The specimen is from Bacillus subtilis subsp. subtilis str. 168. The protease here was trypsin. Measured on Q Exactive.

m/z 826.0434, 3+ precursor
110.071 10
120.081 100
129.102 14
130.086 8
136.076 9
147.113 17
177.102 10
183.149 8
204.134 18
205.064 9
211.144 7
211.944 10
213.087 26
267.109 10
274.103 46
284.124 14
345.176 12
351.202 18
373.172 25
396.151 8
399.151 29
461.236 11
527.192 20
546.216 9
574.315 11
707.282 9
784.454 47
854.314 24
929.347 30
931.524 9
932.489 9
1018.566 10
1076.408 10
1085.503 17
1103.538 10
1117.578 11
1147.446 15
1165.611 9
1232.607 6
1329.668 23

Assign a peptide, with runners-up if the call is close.
HEEMPTM[+15.9949]GFAPDADFPIINAEK
Confidence: very high
Close rivals: none found

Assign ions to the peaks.
110.07 imm H | 120.08 imm F | 129.10 y1-H2O | 130.09 y1-NH3 | 147.11 y1 | 183.15 internal PI-CO | 205.06 internal M[+15.9949]G | 211.14 internal PI | 213.09 internal PD | 267.11 b2 | 284.12 internal APD | 396.15 b3 | 399.15 internal PDAD | 461.24 y4 | 527.19 b4 | 546.22 internal PDADF | 574.32 y5 | 707.28 b6-H2O | 784.45 y7 | 854.31 b7-H2O | 929.35 b8 | 931.52 y8 | 1076.41 b9 | 1117.58 y10 | 1147.45 b10 | 1232.61 y11 | 1329.67 y12

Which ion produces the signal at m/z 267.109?
It is b2 at m/z 267.109: the first 2 residues (HE), charge 1+.

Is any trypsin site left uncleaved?
None.

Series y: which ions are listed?
y1, y4, y5, y7, y8, y10, y11 and y12.

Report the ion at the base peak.
The peak at m/z 120.081 is the ion imm F, which here means the immonium ion of phenylalanine.